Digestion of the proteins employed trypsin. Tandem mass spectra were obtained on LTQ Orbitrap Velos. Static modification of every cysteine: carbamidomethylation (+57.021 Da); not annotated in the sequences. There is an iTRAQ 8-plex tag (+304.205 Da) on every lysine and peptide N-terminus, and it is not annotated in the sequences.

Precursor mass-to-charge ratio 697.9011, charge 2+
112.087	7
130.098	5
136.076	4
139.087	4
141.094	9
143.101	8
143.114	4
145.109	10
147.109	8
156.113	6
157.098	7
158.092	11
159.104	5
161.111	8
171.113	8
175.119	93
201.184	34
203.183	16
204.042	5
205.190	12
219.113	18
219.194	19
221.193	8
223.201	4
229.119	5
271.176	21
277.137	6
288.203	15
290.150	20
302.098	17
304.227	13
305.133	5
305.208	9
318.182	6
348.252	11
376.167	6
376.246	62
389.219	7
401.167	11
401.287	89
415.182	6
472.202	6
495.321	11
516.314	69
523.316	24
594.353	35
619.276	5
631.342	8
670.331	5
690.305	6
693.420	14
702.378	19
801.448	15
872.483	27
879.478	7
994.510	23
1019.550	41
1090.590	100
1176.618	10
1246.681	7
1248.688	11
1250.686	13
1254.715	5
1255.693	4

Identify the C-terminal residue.
Arginine (R).

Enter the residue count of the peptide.
10 residues long.

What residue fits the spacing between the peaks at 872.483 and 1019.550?
Observed 147.067, residue mass 147.068, matched to phenylalanine (F).

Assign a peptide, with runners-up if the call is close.
AFAVADDILR
Probability: 99%

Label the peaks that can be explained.
175.119 is y1 | 288.203 is y2 | 401.287 is y3 | 516.314 is y4 | 631.342 is y5 | 702.378 is y6 | 801.448 is y7 | 872.483 is y8 | 1019.550 is y9 | 376.246 is b1 | 523.316 is b2 | 594.353 is b3 | 693.420 is b4 | 879.478 is b6 | 994.510 is b7 | 158.092 is y1-NH3 | 271.176 is y2-NH3 | 348.252 is a1 | 495.321 is a2 | 171.113 is int(AV) | 219.113 is int(FA) | 229.119 is int(DI) | 302.098 is int(ADD) | 318.182 is int(FAV) | 389.219 is int(FAVA) | 401.167 is int(VADD) | 415.182 is int(ADDI) | 112.087 is imm R-NH3

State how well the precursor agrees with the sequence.
Theoretical m/z = 697.9009, thus error = +0.3 ppm.